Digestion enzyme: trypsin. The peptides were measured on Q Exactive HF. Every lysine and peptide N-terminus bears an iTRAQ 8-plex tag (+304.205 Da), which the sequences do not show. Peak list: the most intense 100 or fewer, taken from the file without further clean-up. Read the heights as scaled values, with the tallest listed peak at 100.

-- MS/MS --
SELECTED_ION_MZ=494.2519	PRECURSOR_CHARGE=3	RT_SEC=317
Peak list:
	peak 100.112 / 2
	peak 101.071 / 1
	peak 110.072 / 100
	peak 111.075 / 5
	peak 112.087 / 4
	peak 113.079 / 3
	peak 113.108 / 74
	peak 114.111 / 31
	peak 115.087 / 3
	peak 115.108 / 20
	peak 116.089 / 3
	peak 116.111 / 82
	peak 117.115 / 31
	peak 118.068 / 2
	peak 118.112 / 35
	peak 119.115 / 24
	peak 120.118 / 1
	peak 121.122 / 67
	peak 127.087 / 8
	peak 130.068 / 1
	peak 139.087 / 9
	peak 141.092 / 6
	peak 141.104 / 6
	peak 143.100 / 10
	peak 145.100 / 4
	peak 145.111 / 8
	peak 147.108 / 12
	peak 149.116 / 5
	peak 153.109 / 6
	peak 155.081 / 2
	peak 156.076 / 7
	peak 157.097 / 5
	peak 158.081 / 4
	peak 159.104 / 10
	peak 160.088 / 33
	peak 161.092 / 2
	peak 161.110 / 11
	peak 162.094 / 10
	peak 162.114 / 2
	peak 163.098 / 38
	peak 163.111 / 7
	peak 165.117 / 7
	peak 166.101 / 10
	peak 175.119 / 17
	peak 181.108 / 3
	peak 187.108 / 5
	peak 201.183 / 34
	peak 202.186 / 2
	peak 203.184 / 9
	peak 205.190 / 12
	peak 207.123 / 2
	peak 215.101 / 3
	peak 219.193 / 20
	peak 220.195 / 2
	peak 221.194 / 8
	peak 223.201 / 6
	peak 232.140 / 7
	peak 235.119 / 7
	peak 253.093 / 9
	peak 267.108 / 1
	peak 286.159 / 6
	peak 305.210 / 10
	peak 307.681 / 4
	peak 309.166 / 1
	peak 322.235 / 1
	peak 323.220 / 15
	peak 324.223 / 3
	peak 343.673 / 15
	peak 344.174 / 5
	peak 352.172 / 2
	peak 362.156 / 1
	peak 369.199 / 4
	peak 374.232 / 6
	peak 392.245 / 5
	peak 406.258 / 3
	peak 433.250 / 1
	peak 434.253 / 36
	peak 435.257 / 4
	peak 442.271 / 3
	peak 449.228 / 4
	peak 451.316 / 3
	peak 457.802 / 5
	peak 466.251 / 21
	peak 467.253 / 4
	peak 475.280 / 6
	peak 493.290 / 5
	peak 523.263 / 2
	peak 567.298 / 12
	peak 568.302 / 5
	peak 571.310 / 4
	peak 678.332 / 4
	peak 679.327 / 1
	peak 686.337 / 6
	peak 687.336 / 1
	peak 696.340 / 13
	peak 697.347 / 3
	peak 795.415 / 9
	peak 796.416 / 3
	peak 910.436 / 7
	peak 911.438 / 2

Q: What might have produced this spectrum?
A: {"EHDVETPHGR": 0.99}

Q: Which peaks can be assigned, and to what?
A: y1 (175.12) | y2 (232.14) | y3 (369.20) | y4 (466.25) | y5 (567.30) | y6 (696.34) | y7 (795.42) | y8 (910.44) | b1 (434.25) | b2 (571.31) | b2++ (286.16) | b3 (686.34) | b3++ (343.67) | y3-NH3 (352.17) | y4-NH3 (449.23) | y6-H2O (678.33) | a1 (406.26) | imm(H) (110.07) | imm(R-NH3) (112.09) | intact tag (305.21) | tag reporter (113.11) | tag reporter (114.11) | tag reporter (115.11) | tag reporter (116.11) | tag reporter (117.12) | tag reporter (118.11) | tag reporter (119.12) | tag reporter (120.12) | tag reporter (121.12) | imm(H) isotope (111.08) | b3++ isotope (344.17) | b1 isotope (435.26) | y4 isotope (467.25) | y5 isotope (568.30) | b3 isotope (687.34) | y6 isotope (697.35) | y7 isotope (796.42) | y8 isotope (911.44)